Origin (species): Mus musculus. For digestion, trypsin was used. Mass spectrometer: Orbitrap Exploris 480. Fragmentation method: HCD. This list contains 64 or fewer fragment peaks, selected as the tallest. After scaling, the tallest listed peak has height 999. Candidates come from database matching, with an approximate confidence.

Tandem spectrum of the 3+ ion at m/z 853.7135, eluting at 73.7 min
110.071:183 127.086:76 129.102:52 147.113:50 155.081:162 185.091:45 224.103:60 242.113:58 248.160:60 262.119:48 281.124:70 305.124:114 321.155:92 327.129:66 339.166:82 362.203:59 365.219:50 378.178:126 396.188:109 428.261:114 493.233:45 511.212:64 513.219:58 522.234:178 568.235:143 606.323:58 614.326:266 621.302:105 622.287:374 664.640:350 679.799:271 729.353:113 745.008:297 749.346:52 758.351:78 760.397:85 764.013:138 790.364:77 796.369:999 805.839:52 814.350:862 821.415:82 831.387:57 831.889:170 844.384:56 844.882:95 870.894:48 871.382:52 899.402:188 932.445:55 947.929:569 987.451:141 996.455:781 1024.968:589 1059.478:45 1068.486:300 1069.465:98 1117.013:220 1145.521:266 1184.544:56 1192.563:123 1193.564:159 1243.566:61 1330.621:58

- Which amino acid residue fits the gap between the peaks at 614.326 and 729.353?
  Subtraction gives 115.027, which matches the residue mass of aspartate (D) (115.027).

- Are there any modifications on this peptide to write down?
  None to report.

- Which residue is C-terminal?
  R, arginine.

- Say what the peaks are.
  y_4 at 428.261, y_6 at 614.326, y_7 at 729.353, y_8 at 844.384, y_12 at 1243.566, y_12^2 at 622.287, y_13^2 at 679.799, y_16^2 at 814.350, y_17^2 at 870.894, y_18^2 at 899.402, y_19^2 at 947.929, y_20^2 at 996.455, y_21^2 at 1024.968, y_22^2 at 1068.486, y_23^2 at 1117.013, y_24^2 at 1145.521, y_24^3 at 764.013, y_25^3 at 796.369, b_4 at 327.129, b_6 at 511.212, b_7 at 568.235, b_11 at 932.445, y_16-17^2 at 805.839, y_20-18^2 at 987.451, y_22-18^2 at 1059.478, a_3 at 242.113, int PG-28 at 127.086, int PG at 155.081, int PS at 185.091, int PGPS at 339.166, int PPGI at 365.219, int PGPSG at 396.188

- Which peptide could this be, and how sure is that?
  {"GDPGPSGPPGIPGDDGERGDDGEVGPR": "secure, 99%"}